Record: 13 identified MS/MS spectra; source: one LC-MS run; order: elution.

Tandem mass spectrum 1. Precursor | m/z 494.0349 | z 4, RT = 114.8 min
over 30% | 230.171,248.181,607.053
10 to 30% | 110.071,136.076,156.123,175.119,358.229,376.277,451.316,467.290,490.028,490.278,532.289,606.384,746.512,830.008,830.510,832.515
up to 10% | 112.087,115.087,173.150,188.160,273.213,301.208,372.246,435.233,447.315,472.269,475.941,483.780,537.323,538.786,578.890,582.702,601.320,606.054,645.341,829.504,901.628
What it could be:
1. [TMT6plex]-NQLRRPQYRPPYR, 0.90
Fragment ions: immonium R-17 at 112.09; immonium Y at 136.08; y1 at 175.12; intact tag at 230.17; y3 at 435.23; b2 at 472.27; y4 at 532.29; y8^2 at 538.79

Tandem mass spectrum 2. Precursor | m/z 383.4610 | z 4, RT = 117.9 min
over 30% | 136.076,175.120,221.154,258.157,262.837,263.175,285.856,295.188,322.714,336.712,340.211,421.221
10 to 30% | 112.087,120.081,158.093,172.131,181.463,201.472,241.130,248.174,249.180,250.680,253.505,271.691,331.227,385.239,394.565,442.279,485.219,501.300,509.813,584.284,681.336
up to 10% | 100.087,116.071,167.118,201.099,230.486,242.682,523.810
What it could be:
1. [TMT6plex]-RRFPPYYM[Oxidation]R, 0.98
Fragment ions: immonium R-17 at 112.09; immonium F at 120.08; immonium Y at 136.08; y1-17 at 158.09; y1 at 175.12; b2^3 at 181.46; b3^3 at 230.49; y2-64 at 258.16; b4^3 at 262.84; b2-17^2 at 263.18; b2^2 at 271.69; b5^3 at 295.19; b3-17^2 at 336.71; b4-17^2 at 385.24; y3-64 at 421.22; b5^2 at 442.28; y3 at 485.22; b6^2 at 523.81; y4-64 at 584.28; y5-64 at 681.34

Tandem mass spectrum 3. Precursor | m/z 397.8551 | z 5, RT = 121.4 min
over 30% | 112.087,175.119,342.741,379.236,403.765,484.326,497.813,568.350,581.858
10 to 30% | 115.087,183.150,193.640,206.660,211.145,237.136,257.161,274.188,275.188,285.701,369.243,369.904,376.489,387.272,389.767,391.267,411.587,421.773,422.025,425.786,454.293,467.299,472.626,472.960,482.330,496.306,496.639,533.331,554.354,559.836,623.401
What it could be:
1. [TMT6plex]-RIAPRPASGPIRPIVR, 0.99
Fragment ions: immonium R-17 at 112.09; y1 at 175.12; internal PI-28 at 183.15; b1^2 at 193.64; internal PI at 211.15; y2-17 at 257.16; y2 at 274.19; b5^3 at 275.19; b3^2 at 285.70; b9^3 at 379.24; y3 at 387.27; b5-17^2 at 403.77; b10^3 at 411.59; y7^2 at 425.79; y8^2 at 454.29; y4-17 at 467.30; y13^3 at 472.63; y13^3 M+1 at 472.96; b2-17 at 482.33; y4 at 484.33; y14^3 at 496.31; y14^3 M+1 at 496.64; y9^2 at 497.81; y10^2 at 533.33; b9-17^2 at 559.84; b9^2 at 568.35; y11^2 at 581.86; y5-17 at 623.40

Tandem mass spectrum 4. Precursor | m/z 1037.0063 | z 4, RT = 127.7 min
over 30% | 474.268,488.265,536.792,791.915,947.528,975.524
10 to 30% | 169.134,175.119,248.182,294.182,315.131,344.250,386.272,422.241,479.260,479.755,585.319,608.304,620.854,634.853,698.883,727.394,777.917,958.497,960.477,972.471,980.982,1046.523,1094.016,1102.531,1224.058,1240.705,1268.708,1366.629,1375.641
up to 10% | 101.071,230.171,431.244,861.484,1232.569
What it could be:
1. [TMT6plex]-RPQYSNPPVQGEVMEGADNQGAGEQGRPVRQNMYR, 0.90
Fragment ions: immonium Q at 101.07; y1 at 175.12; intact tag at 230.17; internal PPV at 294.18; internal QGE at 315.13; b1 at 386.27; b5-18^2 at 422.24; b5^2 at 431.24; b6-18^2 at 479.26; b6-17^2 at 479.76; b6^2 at 488.27; b7^2 at 536.79; b8^2 at 585.32; internal PPVQGE at 608.30; b9^2 at 634.85; b10^2 at 698.88; b11^2 at 727.39; b12^2 at 791.92; b5 at 861.48; a6 at 947.53; b6-17 at 958.50; y17-17^2 at 972.47; b6 at 975.52; y17^2 at 980.98; y8-17 at 1046.52; y20-17^2 at 1094.02; y20^2 at 1102.53; y22-17^2 at 1224.06; y22^2 at 1232.57; a9 at 1240.71; b9 at 1268.71; y25-17^2 at 1366.63

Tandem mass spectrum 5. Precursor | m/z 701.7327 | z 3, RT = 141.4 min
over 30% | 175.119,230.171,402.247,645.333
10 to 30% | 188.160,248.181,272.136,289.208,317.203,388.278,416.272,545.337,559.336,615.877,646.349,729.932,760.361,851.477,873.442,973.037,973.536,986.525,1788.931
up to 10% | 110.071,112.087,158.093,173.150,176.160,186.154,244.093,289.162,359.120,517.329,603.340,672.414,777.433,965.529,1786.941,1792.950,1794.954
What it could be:
1. [TMT6plex]-SVTENK[TMT6plex]LLDQDLNR, 0.99
Fragment ions: immonium R-17 at 112.09; y1-17 at 158.09; y1 at 175.12; intact tag at 230.17; internal EN at 244.09; y2-17 at 272.14; y2 at 289.16; a1 at 289.21; b1 at 317.20; internal DQD at 359.12; a2 at 388.28; y3 at 402.25; b2 at 416.27; b6^2 at 559.34; b7^2 at 615.88; y5 at 645.33; b8^2 at 672.41; b9^2 at 729.93; y6 at 760.36; b11^2 at 851.48; y7 at 873.44; y8 at 986.53

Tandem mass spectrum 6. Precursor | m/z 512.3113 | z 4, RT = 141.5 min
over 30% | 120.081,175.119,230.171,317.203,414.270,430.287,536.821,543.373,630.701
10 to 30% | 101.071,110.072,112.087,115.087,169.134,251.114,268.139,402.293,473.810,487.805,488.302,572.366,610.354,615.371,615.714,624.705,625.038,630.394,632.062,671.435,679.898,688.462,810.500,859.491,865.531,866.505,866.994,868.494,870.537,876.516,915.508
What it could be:
1. [TMT6plex]-SLIQRFPVTNK[TMT6plex]ER, 0.99
Fragment ions: immonium Q at 101.07; immonium R-17 at 112.09; immonium F at 120.08; y1 at 175.12; intact tag at 230.17; b1 at 317.20; a2 at 402.29; b5^2 at 414.27; b2 at 430.29; b6^2 at 487.81; y7^2 at 536.82; b3 at 543.37; y8^2 at 610.35; b12^3 at 624.71; b12^3 M+1 at 625.04; b4 at 671.44; y9-17^2 at 679.90; b5-17 at 810.50; y5-17 at 859.49; y5 at 876.52

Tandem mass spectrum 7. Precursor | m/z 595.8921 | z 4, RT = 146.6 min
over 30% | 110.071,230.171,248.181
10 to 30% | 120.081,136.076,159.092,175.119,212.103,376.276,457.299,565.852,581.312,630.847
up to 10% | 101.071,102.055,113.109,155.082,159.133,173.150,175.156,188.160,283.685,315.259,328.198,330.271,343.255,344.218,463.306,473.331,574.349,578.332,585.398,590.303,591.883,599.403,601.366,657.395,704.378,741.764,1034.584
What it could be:
1. [TMT6plex]-NITPAK[TMT6plex]VIPTPGK[TMT6plex]K[TMT6plex], 0.90
Fragment ions: intact tag at 230.17; b1 at 344.22; y1 at 376.28; b2 at 457.30; b7^2 at 591.88

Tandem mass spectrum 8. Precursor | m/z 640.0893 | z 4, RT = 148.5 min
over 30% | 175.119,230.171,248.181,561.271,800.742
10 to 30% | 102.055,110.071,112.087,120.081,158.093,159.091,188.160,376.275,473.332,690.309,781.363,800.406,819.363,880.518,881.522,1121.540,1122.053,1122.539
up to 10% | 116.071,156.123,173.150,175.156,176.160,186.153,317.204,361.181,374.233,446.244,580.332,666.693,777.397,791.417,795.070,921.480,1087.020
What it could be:
1. [TMT6plex]-SEDEEGWK[TMT6plex]K[TMT6plex]FC[Carbamidomethyl]LGER, 0.99
Fragment ions: immonium E at 102.06; immonium R-17 at 112.09; immonium F at 120.08; y1-17 at 158.09; immonium W at 159.09; y1 at 175.12; intact tag at 230.17; b1 at 317.20; y3 at 361.18; b2 at 446.24; b3 at 561.27; y10^3 at 580.33; b4 at 690.31; y6 at 781.36; b14^3 at 795.07; b5 at 819.36

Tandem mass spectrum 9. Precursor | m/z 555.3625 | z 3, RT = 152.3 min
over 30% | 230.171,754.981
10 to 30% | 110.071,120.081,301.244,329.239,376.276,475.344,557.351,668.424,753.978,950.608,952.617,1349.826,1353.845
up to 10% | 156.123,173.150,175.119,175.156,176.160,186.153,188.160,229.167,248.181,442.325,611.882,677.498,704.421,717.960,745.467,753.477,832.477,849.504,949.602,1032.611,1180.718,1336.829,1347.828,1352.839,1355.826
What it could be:
1. [TMT6plex]-VLDFQK[TMT6plex]VK[TMT6plex], 0.99
Fragment ions: immonium F at 120.08; intact tag at 230.17; a1 at 301.24; b1 at 329.24; y1 at 376.28; b2 at 442.33; y2 at 475.34; b3 at 557.35; y6^2 at 611.88; y7^2 at 668.42; b4 at 704.42; b5 at 832.48

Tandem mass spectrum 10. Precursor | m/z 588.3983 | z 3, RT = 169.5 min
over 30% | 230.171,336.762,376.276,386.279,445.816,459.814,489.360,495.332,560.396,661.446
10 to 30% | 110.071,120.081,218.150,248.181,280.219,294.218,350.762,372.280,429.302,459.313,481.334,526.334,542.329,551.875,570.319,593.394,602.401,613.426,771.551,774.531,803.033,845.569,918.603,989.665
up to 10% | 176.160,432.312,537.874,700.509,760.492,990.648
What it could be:
1. [TMT6plex]-K[TMT6plex]IAFAITAIK[TMT6plex], 0.99
Fragment ions: immonium F at 120.08; intact tag at 230.17; b1^2 at 294.22; b2^2 at 350.76; y1 at 376.28; b3^2 at 386.28; b4^2 at 459.81; y2 at 489.36; b5^2 at 495.33; b6^2 at 551.88; y3 at 560.40; b7-18^2 at 593.39; b7^2 at 602.40; y4 at 661.45; b2 at 700.51; b3 at 771.55; y5 at 774.53; y6 at 845.57; b5 at 989.67

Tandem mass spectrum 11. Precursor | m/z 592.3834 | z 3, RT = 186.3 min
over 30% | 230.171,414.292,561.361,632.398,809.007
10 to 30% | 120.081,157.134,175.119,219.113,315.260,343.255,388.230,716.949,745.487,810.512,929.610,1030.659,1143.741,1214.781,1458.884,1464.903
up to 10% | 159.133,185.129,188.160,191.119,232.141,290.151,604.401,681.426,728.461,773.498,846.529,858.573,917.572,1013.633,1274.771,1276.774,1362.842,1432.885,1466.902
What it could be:
1. [TMT6plex]-IAFAITAIK[TMT6plex]GVGR, 0.99
Fragment ions: immonium F at 120.08; internal AI-28 at 157.13; y1 at 175.12; internal AI at 185.13; internal AF-28 at 191.12; internal AF at 219.11; intact tag at 230.17; y2 at 232.14; internal AFA at 290.15; a1 at 315.26; b1 at 343.26; y4 at 388.23; b2 at 414.29; b3 at 561.36; a4 at 604.40; b4 at 632.40; y11^2 at 681.43; y12^2 at 716.95; y5-17 at 728.46; b5 at 745.49; b6 at 846.53; y6 at 858.57; b7 at 917.57; y7 at 929.61; y8-17 at 1013.63; b8 at 1030.66; y9 at 1143.74; y10 at 1214.78; y12 at 1432.89

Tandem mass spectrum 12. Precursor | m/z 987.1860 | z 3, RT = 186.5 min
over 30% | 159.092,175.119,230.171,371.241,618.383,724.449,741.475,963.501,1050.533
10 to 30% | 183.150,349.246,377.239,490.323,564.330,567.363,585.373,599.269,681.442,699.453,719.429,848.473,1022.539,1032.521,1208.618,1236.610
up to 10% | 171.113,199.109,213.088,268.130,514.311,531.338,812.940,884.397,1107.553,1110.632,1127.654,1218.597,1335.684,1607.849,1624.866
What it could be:
1. [TMT6plex]-FLQTEDSWVPTSPDTGLDPLTVRR, 0.99
Fragment ions: immonium W at 159.09; internal GL at 171.11; y1 at 175.12; internal PT at 199.11; internal PD at 213.09; intact tag at 230.17; a1 at 349.25; y6^2 at 371.24; b1 at 377.24; b2 at 490.32; y4-17 at 514.31; y4 at 531.34; y10^2 at 564.33; internal PLTVR at 567.36; internal PTSPDT at 599.27; b3 at 618.38; b4 at 719.43; y6-17 at 724.45; y6 at 741.48; y15^2 at 812.94; b5 at 848.47; b6 at 963.50; a7 at 1022.54; b7-18 at 1032.52; b7 at 1050.53; y10-17 at 1110.63; y10 at 1127.65; a8 at 1208.62; b8-18 at 1218.60; b8 at 1236.61; b9 at 1335.68; y15-17 at 1607.85; y15 at 1624.87

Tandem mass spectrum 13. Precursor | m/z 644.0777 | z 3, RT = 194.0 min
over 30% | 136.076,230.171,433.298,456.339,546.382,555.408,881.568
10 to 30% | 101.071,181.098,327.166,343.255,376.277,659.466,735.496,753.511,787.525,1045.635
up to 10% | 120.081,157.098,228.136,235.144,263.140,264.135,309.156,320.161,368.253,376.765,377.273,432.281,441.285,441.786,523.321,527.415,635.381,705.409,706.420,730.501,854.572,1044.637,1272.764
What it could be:
1. [TMT6plex]-LLVPTQYVGAIIGK[TMT6plex], 0.99
Fragment ions: immonium Q at 101.07; immonium Y at 136.08; internal VG at 157.10; internal VGA at 228.14; intact tag at 230.17; internal YV-28 at 235.14; internal YV at 263.14; internal PTQ-18 at 309.16; internal YVG at 320.16; internal PTQ at 327.17; b1 at 343.26; y1 at 376.28; y2 at 433.30; b2 at 456.34; a3 at 527.42; y3 at 546.38; b3 at 555.41; y4 at 659.47; y5 at 730.50; b5-18 at 735.50; b5 at 753.51; y6 at 787.53; b6 at 881.57; b7 at 1044.64; b7 M+1 at 1045.64

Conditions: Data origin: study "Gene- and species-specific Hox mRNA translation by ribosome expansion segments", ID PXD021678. Sample organism: Mus musculus. Conditions of this sample: strain: C3H/10T1/2; material: cell lysate; extract: 4xS1m aptamer RNA pulldown, RNase A eluate. Protein cleavage by trypsin. Mass spectrometer LTQ Orbitrap Elite, fragmentation HCD.